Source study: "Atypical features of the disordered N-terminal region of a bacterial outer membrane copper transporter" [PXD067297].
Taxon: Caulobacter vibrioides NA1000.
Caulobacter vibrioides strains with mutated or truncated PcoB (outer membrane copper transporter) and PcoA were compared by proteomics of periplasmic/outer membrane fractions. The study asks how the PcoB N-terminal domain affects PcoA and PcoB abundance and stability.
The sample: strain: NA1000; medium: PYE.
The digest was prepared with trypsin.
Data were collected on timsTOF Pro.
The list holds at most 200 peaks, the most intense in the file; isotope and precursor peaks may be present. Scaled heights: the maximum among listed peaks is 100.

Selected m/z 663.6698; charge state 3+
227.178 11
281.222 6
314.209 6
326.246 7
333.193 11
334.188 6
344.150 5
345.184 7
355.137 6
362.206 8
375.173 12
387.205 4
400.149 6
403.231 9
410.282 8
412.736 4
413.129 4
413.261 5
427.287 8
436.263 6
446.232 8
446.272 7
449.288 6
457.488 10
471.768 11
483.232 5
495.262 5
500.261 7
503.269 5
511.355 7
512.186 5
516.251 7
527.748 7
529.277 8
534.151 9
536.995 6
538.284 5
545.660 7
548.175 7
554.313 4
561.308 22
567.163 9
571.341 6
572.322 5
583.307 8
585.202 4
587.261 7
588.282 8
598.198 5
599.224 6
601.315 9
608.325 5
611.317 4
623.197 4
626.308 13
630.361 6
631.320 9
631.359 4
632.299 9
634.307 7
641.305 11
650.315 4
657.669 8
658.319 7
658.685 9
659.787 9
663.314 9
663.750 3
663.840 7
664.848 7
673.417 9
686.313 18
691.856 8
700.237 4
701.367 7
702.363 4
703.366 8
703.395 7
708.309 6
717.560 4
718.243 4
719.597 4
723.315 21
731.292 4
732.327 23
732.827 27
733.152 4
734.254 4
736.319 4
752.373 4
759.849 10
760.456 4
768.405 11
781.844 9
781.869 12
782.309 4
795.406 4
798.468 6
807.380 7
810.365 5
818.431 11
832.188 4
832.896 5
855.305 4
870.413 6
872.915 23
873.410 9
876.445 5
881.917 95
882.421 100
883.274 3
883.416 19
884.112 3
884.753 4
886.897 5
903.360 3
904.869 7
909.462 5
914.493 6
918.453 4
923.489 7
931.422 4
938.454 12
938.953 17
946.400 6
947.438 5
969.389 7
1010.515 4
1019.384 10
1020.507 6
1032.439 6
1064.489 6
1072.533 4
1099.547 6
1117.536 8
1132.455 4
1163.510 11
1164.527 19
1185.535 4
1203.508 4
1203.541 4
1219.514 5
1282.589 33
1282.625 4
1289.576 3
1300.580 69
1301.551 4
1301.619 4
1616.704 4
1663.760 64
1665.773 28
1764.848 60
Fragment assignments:
  333.19 y2
  446.27 y3
  561.31 y4
  703.37 y6
  947.44 y8
  1163.51 y10
  1300.58 y11
  732.33 y12^2
  781.87 y13^2
  1663.76 y14
  881.92 y15^2
  588.28 y15^3
  938.45 y16^2
  227.18 b2
  326.25 b3
  427.29 b4
  1282.59 y11-H2O
  723.32 y12-H2O^2
  872.92 y15-H2O^2
  657.67 p-H2O^3
  314.21 int. LVT
  732.83 y12^2+i
  873.41 y15-H2O^2+i
  882.42 y15^2+i
  938.95 y16^2+i
Top hit: LLVTVYHTDDEAADLWK, secure, 99%
PTMs: none | Elemental formula: C91H137N21O29 | Share of listed intensity explained: 41% | Cleavages seen: 12 of 16 | Organism: Caulobacter vibrioides | Order not shown by the fragments: T8-D9, D10-E11, W16-K17